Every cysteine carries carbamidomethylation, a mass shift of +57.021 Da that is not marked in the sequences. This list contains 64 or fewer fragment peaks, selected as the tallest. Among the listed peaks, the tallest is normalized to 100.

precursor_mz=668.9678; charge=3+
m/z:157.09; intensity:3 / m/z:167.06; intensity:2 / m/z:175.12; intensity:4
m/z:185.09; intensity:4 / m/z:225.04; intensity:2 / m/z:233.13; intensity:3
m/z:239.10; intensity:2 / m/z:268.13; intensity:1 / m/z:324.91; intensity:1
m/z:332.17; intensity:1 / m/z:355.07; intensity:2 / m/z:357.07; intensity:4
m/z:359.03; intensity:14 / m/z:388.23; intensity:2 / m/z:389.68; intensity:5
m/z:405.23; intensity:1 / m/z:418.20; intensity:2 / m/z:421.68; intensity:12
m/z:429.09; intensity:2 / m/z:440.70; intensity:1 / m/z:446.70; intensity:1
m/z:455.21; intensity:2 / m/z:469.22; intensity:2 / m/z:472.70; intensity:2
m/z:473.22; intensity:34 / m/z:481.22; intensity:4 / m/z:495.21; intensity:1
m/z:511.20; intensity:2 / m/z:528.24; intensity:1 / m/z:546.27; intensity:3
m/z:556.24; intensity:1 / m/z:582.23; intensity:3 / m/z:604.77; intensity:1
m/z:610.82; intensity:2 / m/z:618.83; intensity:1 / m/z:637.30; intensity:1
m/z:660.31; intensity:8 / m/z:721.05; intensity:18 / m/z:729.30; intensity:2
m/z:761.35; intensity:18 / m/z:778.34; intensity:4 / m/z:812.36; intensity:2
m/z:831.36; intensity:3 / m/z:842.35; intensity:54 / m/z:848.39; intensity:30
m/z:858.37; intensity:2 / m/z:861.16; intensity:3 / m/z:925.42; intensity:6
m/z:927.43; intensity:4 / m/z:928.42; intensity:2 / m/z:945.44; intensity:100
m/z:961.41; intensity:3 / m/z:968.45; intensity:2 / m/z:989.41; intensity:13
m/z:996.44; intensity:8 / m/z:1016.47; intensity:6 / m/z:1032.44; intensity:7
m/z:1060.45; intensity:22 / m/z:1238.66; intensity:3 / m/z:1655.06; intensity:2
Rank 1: M(+15.99)IAHSGNDFAPSTNQNER
Probability: 99%
Mods: oxidation on M1; Calculated mass: 2003.8756 Da; Precursor mass error: +3.0 ppm; Intensity explained: 74%; Bond coverage: 11 of 17; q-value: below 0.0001; Source protein: Putative signalling cascade component (pro40, Q6KCN9); Taxon: Sordaria macrospora; Neutral mass: 2003.882 Da; Residues whose order the peaks leave open: M1-A3, S5-D8, N16-E17
Fragment annotation: 945.44: y(8); 842.35: b(8); 473.22: y(8)^2; 848.39: y(7); 1060.45: b(10); 761.35: y(6); 989.41: b(9); 421.68: b(8)^2; 660.31: y(5); 1016.47: y(9); 925.42: b(9)-CH4SO; 927.43: y(8)-H2O; 175.12: y(1); 185.09: int(PS); 546.27: y(4); 831.36: y(7)-NH3; 233.13: a(2); 928.42: y(8)-NH3; 469.22: b(4); 418.20: y(3); 528.24: int(PSTNQ); 332.17: b(3); 495.21: b(9)^2; 405.23: b(4)-CH4SO

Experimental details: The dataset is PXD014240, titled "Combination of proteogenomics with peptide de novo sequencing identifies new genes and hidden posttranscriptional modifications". The sample originates from Sordaria macrospora. Mycelium ground in liquid nitrogen, buffer extraction, ethanol precipitation, trypsin or GluC digestion; fractionated peptides on Ultimate 3000 nanoLC with Q Exactive HF, or unfractionated on Orbitrap Fusion Lumos for label-free quantification and PRM; PEAKS searches. Proteins were digested with trypsin.